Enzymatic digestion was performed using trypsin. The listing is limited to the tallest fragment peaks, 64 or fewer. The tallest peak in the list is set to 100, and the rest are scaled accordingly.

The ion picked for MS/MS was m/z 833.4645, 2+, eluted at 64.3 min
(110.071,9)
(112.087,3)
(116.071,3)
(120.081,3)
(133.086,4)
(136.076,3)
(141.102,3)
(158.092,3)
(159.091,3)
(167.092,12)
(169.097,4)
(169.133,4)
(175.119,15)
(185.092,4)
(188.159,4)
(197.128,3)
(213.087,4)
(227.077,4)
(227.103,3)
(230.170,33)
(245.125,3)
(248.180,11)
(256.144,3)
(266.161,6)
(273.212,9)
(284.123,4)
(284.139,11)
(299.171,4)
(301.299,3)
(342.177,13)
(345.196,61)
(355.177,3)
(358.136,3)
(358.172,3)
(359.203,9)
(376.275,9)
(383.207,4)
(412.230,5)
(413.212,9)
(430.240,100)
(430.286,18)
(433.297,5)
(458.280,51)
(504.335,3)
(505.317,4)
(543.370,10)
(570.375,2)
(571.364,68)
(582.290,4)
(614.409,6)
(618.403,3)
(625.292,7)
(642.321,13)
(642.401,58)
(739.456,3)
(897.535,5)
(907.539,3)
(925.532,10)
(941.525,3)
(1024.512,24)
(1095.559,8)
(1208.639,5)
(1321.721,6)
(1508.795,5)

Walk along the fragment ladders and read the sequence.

The precursor, m/z 833.4645 with charge state 2+, has neutral mass 1664.914 Da.

y series from the C-terminal end, starting value H2O + H+ (19.018):
y1 175.119: +156.101 = R
y3 359.203: +184.084 = possibly P + S
y4 430.240: +71.037 = A
y6 642.321: +212.081 = possibly D + P
y(n) 1024.512: +382.191 = residues left unassigned
y(n) 1095.559: +71.047 = A
y(n) 1208.639: +113.080 = L/I
y(n) 1321.721: +113.082 = L/I
How far from the last y ion to MH+? 344.20 = D with the terminal +229.16

The b series goes from the N-terminus, and its starting value is a proton (1.007):
b1 345.196: +344.189 = D with the terminal +229.16
b2 458.280: +113.084 = L/I
b3 571.364: +113.084 = L/I
b4 642.401: +71.037 = A
b5 739.456: +97.055 = P
b6 925.532: +186.076 = W

Given the precursor mass, the b ion at 925.532 and the y ion at 642.321 break bonds that are 99.08 apart: V

Together the steps give [+229.1629]-DLLAPWV(212.081 Da)A(184.084 Da)R, with each open stretch written as its mass. L = Leu or Ile.

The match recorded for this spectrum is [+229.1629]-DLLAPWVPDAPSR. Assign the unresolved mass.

- PD: calculated 212.080, observed 212.081
- PS: calculated 184.085, observed 184.084
Its calculated mass is 1664.909 Da, and the precursor gives 1664.914.

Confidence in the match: confident, 99%
Assignments: 175.119 [y1] | 359.203 [y3] | 430.240 [y4] | 642.321 [y6] | 1024.512 [y9] | 1095.559 [y10] | 1208.639 [y11] | 1321.721 [y12] | 345.196 [b1] | 458.280 [b2] | 571.364 [b3] | 642.401 [b4] | 739.456 [b5] | 925.532 [b6] | 158.092 [y1-NH3] | 245.125 [y2-NH3] | 342.177 [y3-NH3] | 412.230 [y4-H2O] | 413.212 [y4-NH3] | 625.292 [y6-NH3] | 430.286 [a2] | 543.370 [a3] | 614.409 [a4] | 897.535 [a6] | 141.102 [internal AP-CO] | 169.097 [internal AP] | 169.133 [internal VP-CO] | 185.092 [internal PS] | 197.128 [internal VP] | 213.087 [internal PD] | 256.144 [internal PW-CO] | 284.123 [internal PDA] | 284.139 [internal PW] | 355.177 [internal APW] | 383.207 [internal PWV] | 112.087 [imm(R-NH3)] | 159.091 [imm(W)] | 230.170 [intact tag]